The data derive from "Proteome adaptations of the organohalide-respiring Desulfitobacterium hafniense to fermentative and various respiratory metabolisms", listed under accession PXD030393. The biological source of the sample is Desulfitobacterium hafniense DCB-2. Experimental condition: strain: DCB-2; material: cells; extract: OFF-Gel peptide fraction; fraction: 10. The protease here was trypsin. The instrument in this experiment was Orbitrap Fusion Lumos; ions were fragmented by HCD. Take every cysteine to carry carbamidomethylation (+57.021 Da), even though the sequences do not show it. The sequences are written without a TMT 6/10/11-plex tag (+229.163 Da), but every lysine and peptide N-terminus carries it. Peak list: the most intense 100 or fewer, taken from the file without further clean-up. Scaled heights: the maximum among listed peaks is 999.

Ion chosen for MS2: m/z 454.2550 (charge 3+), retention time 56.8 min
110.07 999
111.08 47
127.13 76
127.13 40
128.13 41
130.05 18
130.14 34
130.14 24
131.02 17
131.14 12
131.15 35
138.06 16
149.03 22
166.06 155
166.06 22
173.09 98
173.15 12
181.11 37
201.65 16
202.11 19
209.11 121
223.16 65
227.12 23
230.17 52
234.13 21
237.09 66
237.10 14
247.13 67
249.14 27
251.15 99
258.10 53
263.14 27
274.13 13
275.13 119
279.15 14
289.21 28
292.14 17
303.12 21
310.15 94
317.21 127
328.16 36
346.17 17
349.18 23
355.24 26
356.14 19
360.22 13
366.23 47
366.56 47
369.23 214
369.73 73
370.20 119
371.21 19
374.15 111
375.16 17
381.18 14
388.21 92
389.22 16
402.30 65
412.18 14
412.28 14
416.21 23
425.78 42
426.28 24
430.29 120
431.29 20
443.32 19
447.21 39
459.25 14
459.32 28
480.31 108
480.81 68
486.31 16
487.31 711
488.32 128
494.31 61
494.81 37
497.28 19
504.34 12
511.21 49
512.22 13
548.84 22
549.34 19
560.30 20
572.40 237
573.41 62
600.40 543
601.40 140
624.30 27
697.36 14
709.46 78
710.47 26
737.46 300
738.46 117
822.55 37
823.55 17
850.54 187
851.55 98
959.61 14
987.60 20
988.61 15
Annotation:
166.06,y1 +M[Oxidation]
237.09,y2 +A
374.15,y3 +H
511.21,y4 +H
624.30,y5 +L
381.18,y6 2+ +H
317.21,b1 +S
430.29,b2 +I
487.31,b3 +G
600.40,b4 +I
737.46,b5 +H
369.23,b5 2+
850.54,b6 +L
425.78,b6 2+
987.60,b7 +H
494.31,b7 2+
173.09,y2-CH4SO
310.15,y3-CH4SO
356.14,y3-H2O
447.21,y4-CH4SO
560.30,y5-CH4SO
697.36,y6-CH4SO
349.18,y6-CH4SO 2+
412.28,b2-H2O
289.21,a1
402.30,a2
459.32,a3
572.40,a4
709.46,a5
822.55,a6
959.61,a7
181.11,internal HA-CO
209.11,internal HA
223.16,internal IH-CO
247.13,internal HH-CO
251.15,internal IH
275.13,internal HH
346.17,internal HHA
388.21,internal HLH
459.25,internal LHHA
110.07,immonium H
230.17,tag ion
127.13,reporter
127.13,reporter
128.13,reporter
130.14,reporter
130.14,reporter
131.14,reporter
131.15,reporter
111.08,immonium H 13C
369.73,b5 2+ 13C
375.16,y3 13C
389.22,internal HLH 13C
426.28,b6 2+ 13C
431.29,b2 13C
488.32,b3 13C
494.81,b7 2+ 13C
512.22,y4 13C
573.41,a4 13C
601.40,b4 13C
710.47,a5 13C
738.46,b5 13C
823.55,a6 13C
851.55,b6 13C
988.61,b7 13C
Candidate sequences:
1) SIGIHLHHAM[Oxidation]: 0.99
Modified residues: oxidation on M10 | Elemental formula: C57[13C]4H98N17[15N]O15S | Precursor error: +10.8 ppm | Share of listed intensity explained: 86% | Backbone bonds with an ion: 9 of 9 | Precursor neutral mass: 1359.743 Da | Residues the ladder does not order: none